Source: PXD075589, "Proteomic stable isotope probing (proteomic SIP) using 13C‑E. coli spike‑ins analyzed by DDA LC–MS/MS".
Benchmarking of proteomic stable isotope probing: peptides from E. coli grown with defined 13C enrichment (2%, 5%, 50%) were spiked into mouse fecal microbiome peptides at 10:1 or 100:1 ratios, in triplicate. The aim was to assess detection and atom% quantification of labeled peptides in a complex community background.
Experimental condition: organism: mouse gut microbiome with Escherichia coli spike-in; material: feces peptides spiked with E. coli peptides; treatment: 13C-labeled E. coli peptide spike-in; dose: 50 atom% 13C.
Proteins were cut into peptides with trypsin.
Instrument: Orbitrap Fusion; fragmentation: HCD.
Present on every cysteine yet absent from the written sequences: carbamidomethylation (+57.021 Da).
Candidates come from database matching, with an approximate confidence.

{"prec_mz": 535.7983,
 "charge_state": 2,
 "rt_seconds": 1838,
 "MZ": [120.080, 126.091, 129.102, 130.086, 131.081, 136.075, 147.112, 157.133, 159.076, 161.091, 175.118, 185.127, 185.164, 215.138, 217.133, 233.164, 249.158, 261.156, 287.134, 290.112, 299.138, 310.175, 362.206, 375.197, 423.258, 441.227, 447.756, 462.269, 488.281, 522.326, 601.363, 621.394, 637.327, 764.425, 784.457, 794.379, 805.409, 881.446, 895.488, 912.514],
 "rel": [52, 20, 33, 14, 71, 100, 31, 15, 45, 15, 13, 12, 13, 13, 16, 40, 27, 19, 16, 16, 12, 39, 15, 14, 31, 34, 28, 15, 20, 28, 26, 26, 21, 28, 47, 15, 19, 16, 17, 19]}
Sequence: SAQYVVLYK (99%)
Molecular formula: C51H79N11O14; Calculated monoisotopic mass: 1069.5808 Da; Mass error: +1.2 ppm; Cleavages seen: 7 of 8; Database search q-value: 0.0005; Precursor neutral mass: 1069.582 Da; Cleavage: one end was not made by the enzyme; Residues the ladder does not order: S1-A2
Fragment assignments: 136.075 Imm-Y, 131.081 a2+, 784.457 y6+, 159.076 b2+, 310.175 y2+, 129.102 y1-H2O+, 147.112 y1+, 423.258 y3+, 522.326 y4+, 621.394 y5+, 912.514 y7+, 895.488 y7-NH3+, 287.134 b3+, 362.206 internal YVV, 130.086 y1-NH3+